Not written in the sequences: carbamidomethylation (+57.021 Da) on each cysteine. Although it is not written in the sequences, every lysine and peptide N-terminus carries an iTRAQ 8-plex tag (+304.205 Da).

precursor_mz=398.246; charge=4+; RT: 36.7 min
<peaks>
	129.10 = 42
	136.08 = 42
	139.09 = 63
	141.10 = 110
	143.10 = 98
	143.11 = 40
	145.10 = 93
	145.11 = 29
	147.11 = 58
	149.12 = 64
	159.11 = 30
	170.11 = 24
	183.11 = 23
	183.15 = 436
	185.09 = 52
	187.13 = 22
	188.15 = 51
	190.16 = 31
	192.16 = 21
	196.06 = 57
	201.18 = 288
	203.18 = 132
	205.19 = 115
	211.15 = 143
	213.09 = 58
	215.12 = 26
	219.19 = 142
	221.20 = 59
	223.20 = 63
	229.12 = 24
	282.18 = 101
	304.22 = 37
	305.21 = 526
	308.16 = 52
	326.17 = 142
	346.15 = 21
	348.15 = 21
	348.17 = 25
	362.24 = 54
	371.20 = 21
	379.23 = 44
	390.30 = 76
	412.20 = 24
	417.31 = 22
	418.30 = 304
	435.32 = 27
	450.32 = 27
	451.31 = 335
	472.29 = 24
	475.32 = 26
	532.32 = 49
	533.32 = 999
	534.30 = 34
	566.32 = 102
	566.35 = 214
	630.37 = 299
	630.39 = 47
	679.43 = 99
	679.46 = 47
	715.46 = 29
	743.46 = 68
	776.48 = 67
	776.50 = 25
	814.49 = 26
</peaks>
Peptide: IDPLAPLDK (confident)
Calculated monoisotopic mass: 1588.9650 Da; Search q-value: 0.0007; From protein: S-(hydroxymethyl)glutathione dehydrogenase (ADH5, A0ABI7ZZ88); Position in protein: 160-168; Species: Felis catus; Observed mass: 1588.955 Da
Marked peaks:
* 533.32 = b2
* 305.21 = intact tag
* 451.31 = y1
* 418.30 = b1
* 630.37 = b3
* 566.35 = y2
* 679.43 = y3
* 390.30 = a1
* 743.46 = b4
* 776.48 = y4
* 379.23 = int(PLAP)
* 715.46 = a4
* 814.49 = b5
* 472.29 = y6-NH3²⁺

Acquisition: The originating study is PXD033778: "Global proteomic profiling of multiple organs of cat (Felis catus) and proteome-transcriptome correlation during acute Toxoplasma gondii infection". Sample species: Felis catus. Sample details: time: 7 days post-infection. Digest: trypsin. Measurements were performed with TripleTOF 5600 as the instrument.